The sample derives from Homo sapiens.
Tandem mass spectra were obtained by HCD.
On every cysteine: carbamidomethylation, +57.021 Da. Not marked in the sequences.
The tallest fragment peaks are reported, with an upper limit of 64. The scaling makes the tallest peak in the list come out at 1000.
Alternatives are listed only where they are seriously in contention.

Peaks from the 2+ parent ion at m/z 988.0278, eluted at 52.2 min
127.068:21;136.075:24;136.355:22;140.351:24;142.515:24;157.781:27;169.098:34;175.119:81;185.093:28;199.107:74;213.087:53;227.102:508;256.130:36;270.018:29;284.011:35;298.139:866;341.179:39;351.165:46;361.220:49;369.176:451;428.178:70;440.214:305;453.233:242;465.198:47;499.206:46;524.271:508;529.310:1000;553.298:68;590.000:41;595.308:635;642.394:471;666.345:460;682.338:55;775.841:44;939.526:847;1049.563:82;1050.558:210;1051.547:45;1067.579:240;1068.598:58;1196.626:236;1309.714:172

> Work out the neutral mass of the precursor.
The calculation (m/z − 1.00728) × 2 returns 1974.041 Da.

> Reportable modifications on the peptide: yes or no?
Yes; acetylation on the N-terminus.

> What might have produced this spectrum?
[Acetyl]-ALPEAAALEQPAELPASVR
Conf.: almost certain
Close rivals: n/a

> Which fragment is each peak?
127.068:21 [?];136.075:24 [?];136.355:22 [?];140.351:24 [?];142.515:24 [?];157.781:27 [?];169.098:34 [internal-PA];175.119:81 [y1];185.093:28 [?];199.107:74 [internal-PE-CO];213.087:53 [?];227.102:508 [internal-PE];256.130:36 [internal-PAS];270.018:29 [?];284.011:35 [?];298.139:866 [internal-PEA];341.179:39 [?];351.165:46 [?];361.220:49 [y3];369.176:451 [internal-PEAA];428.178:70 [?];440.214:305 [internal-PEAAA];453.233:242 [b4];465.198:47 [?];499.206:46 [?];524.271:508 [b5];529.310:1000 [y5];553.298:68 [internal-PEAAAL];590.000:41 [?];595.308:635 [b6];642.394:471 [y6];666.345:460 [b7];682.338:55 [?];775.841:44 [?];939.526:847 [y9];1049.563:82 [?];1050.558:210 [y10-NH3];1051.547:45 [?];1067.579:240 [y10];1068.598:58 [?];1196.626:236 [y11];1309.714:172 [y12]

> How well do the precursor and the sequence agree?
The calculated m/z equals 988.0284; accordingly, the error equals -0.6 ppm.

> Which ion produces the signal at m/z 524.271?
The identity of the m/z 524.271 peak is b5: the first 5 residues (ALPEA), charge 1+.

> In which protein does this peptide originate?
DNA repair protein complementing XP-A cells (XPA, P23025), residues 7 to 25.

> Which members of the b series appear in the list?
b4, b5, b6 and b7.